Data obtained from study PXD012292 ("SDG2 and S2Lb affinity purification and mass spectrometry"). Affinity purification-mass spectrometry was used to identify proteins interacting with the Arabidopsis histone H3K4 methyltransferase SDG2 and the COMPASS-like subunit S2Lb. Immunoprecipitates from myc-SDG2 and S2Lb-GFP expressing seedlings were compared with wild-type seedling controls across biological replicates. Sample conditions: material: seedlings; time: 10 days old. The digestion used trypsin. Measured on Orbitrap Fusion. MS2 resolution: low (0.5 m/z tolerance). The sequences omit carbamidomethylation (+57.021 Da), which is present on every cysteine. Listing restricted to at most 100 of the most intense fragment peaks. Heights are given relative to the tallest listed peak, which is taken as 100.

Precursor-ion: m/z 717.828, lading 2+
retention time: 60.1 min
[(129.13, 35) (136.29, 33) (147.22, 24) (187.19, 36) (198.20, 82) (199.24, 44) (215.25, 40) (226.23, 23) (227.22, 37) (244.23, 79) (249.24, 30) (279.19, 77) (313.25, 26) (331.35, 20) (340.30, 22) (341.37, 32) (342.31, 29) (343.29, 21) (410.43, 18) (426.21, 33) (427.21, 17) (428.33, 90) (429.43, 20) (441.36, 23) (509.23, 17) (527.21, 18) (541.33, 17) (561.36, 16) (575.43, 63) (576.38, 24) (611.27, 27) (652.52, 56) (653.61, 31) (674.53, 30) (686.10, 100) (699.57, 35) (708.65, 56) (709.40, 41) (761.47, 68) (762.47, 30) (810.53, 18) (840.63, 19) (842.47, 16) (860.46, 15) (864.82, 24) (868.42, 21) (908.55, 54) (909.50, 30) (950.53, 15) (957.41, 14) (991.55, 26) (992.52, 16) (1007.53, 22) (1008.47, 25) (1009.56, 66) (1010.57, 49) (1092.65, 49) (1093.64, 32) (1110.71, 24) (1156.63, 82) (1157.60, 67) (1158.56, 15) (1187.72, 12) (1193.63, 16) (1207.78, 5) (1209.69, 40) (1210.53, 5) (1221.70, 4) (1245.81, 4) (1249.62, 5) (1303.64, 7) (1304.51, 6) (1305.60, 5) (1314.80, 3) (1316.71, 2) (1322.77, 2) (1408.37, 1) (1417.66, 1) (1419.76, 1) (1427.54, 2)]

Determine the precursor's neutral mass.
Evaluating 2 × (m/z − 1.00728) gives 1433.641 Da.

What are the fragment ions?
y1 +K (147.22) | y2 +P (244.23) | y3 +S (331.35) | y4 +P (428.33) | y5 +F (575.43) | y6 +V (674.53) | y7 +S (761.47) | y8 +F (908.55) | y9 +T (1009.56) | y10 +M(ox) (1156.63) | y11 +M(ox) (1303.64) | y11++ (652.52) | b2 +MM(ox) (279.19) | b3 +M(ox) (426.21) | b4 +T (527.21) | b7 +FSV (860.46) | b8 +F (1007.53) | y1-H2O (129.13) | y2-H2O (226.23) | y2-NH3 (227.22) | y3-H2O (313.25) | y9-H2O (991.55) | b4-H2O (509.23) | b7-H2O (842.47) | precursor-H2O++ (708.65) | y4 iso1 (429.43) | y5 iso1 (576.38) | y7 iso1 (762.47) | y8 iso1 (909.50) | y9-H2O iso1 (992.52) | y9 iso1 (1010.57) | y10 iso1 (1157.60) | y11 iso1 (1304.51)

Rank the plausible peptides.
MM(ox)M(ox)TFSVFPSPK (85%); alternatively M(ox)MM(ox)TFSVFPSPK (10%)
Too few site-determining ions to place the modification firmly.

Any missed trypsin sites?
No site was missed.

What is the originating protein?
Tubulin beta-4 chain (TUBB4, P24636), residues 163 to 174 (other genes whose proteins hold it: 4).

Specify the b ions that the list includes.
b2, b3, b4, b7 and b8.

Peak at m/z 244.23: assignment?
It is y2 at m/z 244.23: the last 2 residues (PK), charge 1+.